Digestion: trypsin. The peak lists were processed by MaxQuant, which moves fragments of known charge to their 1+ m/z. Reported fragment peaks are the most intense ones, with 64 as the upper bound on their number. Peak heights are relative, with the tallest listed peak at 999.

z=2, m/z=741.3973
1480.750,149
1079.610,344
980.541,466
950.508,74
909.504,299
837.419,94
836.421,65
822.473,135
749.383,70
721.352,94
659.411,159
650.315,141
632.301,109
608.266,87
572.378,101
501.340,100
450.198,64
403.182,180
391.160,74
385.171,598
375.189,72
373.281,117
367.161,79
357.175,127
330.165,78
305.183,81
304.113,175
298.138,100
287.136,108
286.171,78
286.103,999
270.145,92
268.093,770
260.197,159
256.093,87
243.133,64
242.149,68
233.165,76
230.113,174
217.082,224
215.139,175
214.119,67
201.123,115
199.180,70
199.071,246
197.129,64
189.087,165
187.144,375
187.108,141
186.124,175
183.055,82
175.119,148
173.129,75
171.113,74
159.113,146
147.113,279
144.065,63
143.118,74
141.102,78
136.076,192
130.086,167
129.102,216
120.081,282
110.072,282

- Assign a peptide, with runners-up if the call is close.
  DTSVVASYSAQIIK (prob. 99%)

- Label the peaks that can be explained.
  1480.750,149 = unknown
1079.610,344 = y(10)+
980.541,466 = y(9)+
950.508,74 = unknown
909.504,299 = y(8)+
837.419,94 = unknown
836.421,65 = unknown
822.473,135 = y(7)+
749.383,70 = unknown
721.352,94 = unknown
659.411,159 = y(6)+
650.315,141 = unknown
632.301,109 = unknown
608.266,87 = unknown
572.378,101 = y(5)+
501.340,100 = y(4)+
450.198,64 = internal YSAQ
403.182,180 = b(4)+
391.160,74 = unknown
385.171,598 = b(4)-H2O+
375.189,72 = a(4)+
373.281,117 = y(3)+
367.161,79 = unknown
357.175,127 = unknown
330.165,78 = unknown
305.183,81 = unknown
304.113,175 = b(3)+
298.138,100 = unknown
287.136,108 = internal SAQ
286.171,78 = unknown
286.103,999 = b(3)-H2O+
270.145,92 = unknown
268.093,770 = unknown
260.197,159 = y(2)+
256.093,87 = unknown
243.133,64 = unknown
242.149,68 = internal QI
233.165,76 = unknown
230.113,174 = unknown
217.082,224 = b(2)+
215.139,175 = unknown
214.119,67 = unknown
201.123,115 = unknown
199.180,70 = unknown
199.071,246 = b(2)-H2O+
197.129,64 = unknown
189.087,165 = a(2)+
187.144,375 = unknown
187.108,141 = internal SV
186.124,175 = unknown
183.055,82 = unknown
175.119,148 = unknown
173.129,75 = unknown
171.113,74 = internal VA
159.113,146 = internal SV-CO
147.113,279 = y(1)+
144.065,63 = unknown
143.118,74 = internal VA-CO
141.102,78 = unknown
136.076,192 = imm. Y
130.086,167 = y(1)-NH3+
129.102,216 = y(1)-H2O+
120.081,282 = unknown
110.072,282 = unknown